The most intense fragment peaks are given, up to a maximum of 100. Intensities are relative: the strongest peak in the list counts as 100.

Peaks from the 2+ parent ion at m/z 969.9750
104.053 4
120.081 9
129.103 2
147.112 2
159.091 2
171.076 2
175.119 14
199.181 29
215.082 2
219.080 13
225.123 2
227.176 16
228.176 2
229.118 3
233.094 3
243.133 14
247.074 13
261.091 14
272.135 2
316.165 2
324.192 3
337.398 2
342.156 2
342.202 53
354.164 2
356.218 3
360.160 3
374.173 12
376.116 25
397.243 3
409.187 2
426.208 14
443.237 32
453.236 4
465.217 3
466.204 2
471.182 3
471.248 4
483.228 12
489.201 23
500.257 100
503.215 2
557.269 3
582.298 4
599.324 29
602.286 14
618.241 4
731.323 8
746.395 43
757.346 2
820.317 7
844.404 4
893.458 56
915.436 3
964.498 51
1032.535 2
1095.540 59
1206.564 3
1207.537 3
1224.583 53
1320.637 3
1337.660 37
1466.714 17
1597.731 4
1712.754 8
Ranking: {"LLDMELEMAFFVGPGNR": "99%"}
PTMs: none
Monoisotopic mass: 1937.9379 Da
Bond coverage: 13 of 16
Protein match: Fumarylacetoacetase (FAH, P16930)
Location: 195-211
Organism: Homo sapiens
Marked peaks:
- y5, 500.257
- y10, 1095.540
- y8, 893.458
- y11, 1224.583
- b3, 342.202
- y9, 964.498
- y7, 746.395
- y12, 1337.660
- y4, 443.237
- y6, 599.324
- a2, 199.181
- int(DME), 376.116
- int(LDME), 489.201
- y13, 1466.714
- b2, 227.176
- b5, 602.286
- y4-17, 426.208
- y1, 175.119
- int(ME), 261.091
- int(EL), 243.133
- int(DM), 247.074
- int(DM-28), 219.080
- int(MEL), 374.173
- y5-17, 483.228
- immonium F, 120.081
- y6-17, 582.298
- immonium M, 104.053
- y14, 1597.731
- b7, 844.404
- y12-17, 1320.637
- y11-18, 1206.564
- int(LD), 229.118
- int(ME-28), 233.094
- b3-18, 324.192
- int(LDM), 360.160
- int(MELE), 503.215
- y2-17, 272.135
- int(EL-18), 225.123

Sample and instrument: Source species: Homo sapiens. Conditions of this sample: run type: fraction series; material: kidney cortex biopsy, pooled; fraction: gel slice 15. Proteins were subjected to digestion with trypsin. Instrument | Q Exactive HF.